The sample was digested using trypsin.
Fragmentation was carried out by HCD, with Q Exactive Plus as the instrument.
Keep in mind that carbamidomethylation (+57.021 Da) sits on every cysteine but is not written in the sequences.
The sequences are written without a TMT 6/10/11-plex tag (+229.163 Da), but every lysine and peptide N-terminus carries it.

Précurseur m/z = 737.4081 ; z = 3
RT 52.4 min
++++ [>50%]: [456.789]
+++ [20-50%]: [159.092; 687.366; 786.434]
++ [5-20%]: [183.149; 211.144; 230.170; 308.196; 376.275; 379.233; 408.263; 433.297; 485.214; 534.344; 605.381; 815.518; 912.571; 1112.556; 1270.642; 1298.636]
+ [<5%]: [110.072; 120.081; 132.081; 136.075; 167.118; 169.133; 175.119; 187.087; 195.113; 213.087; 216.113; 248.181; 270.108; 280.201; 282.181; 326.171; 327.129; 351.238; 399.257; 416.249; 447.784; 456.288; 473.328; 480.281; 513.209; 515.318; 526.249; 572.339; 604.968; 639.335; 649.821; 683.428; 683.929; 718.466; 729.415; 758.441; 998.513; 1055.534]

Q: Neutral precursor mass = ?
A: Neutral mass: 2209.202 Da; formula: (m/z − 1.00728) × 3.

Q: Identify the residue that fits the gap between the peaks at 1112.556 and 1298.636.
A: Measured gap 186.080 versus residue mass 186.079: a match to tryptophan (W).

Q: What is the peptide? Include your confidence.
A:
1. WVGDVPDGGWPPLATGK [confident, 99%]

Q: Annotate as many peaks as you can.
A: y1 376.28; y2 433.30; y3 534.34; y4 605.38; y5 718.47; y6 815.52; y6 2+ 408.26; y7 912.57; y7 2+ 456.79; b1 416.25; b2 515.32; b3 572.34; b4 687.37; b5 786.43; b7 998.51; b8 1055.53; b9 1112.56; b10 1298.64; y6-H2O 2+ 399.26; y7-H2O 2+ 447.78; a5 758.44; a10 1270.64; internal PP-CO 167.12; internal PL-CO 183.15; internal PP 195.11; internal PL 211.14; internal PD 213.09; internal PDG 270.11; internal PLA 282.18; internal PPL 308.20; internal PDGG 327.13; internal PPLA 379.23; internal PPLAT 480.28; internal PDGGW 513.21; imm(W) 159.09; intact tag 230.17

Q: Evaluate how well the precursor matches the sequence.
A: Theory gives m/z 737.4052; the error is then +3.9 ppm.